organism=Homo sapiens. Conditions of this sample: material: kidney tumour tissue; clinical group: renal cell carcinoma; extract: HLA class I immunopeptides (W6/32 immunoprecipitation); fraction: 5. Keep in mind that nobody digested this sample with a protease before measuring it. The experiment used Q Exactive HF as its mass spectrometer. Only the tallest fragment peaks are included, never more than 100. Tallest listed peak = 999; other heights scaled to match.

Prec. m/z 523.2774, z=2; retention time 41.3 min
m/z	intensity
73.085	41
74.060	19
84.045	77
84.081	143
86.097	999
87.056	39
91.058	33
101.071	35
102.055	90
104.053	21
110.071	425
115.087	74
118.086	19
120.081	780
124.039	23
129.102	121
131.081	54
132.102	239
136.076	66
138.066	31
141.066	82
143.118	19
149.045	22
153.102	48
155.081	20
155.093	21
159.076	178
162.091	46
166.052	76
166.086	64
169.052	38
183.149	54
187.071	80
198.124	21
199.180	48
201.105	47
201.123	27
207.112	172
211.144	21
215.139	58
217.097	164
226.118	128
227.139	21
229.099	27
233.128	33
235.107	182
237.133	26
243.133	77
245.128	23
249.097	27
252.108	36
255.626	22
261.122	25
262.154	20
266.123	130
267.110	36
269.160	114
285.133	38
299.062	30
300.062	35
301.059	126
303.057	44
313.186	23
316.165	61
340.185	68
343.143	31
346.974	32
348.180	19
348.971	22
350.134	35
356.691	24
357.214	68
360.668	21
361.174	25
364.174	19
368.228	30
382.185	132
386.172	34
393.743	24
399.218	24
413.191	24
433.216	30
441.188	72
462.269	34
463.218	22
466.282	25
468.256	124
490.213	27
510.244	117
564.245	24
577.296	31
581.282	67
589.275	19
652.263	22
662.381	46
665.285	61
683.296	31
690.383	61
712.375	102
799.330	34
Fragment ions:
- y1, 132.102
- y4, 468.256
- y6, 712.375
- y6++, 356.691
- b2, 235.107
- y3-H2O, 313.186
- y4-NH3++, 226.118
- y6-NH3++, 348.180
- b2-H2O, 217.097
- b3-H2O, 316.165
- a2, 207.112
- internal PF, 245.128
- internal HQ, 266.123
- internal FH, 285.133
- internal PFH, 382.185
- internal FHQ, 413.191
- internal PFHQ, 510.244
- internal PFHQA, 581.282
- Q-NH3 immonium, 84.045
- L/I immonium, 86.097
- Q immonium, 101.071
- H immonium, 110.071
- F immonium, 120.081
Best match: FSVPFHQAL
ID confidence: fairly high
Lower-ranked matches: n/a
Elemental formula: C51H72N12O12; Explained intensity: 54%; Cleavages seen: 4 of 8; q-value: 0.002; Source protein: Damage-control phosphatase ARMT1 (ARMT1, Q9H993); Protein positions: 381-389; Protein's organism: Homo sapiens; Precursor neutral mass: 1044.540 Da; Residues whose order the peaks leave open: F1-S2, P4-F5, H6-A8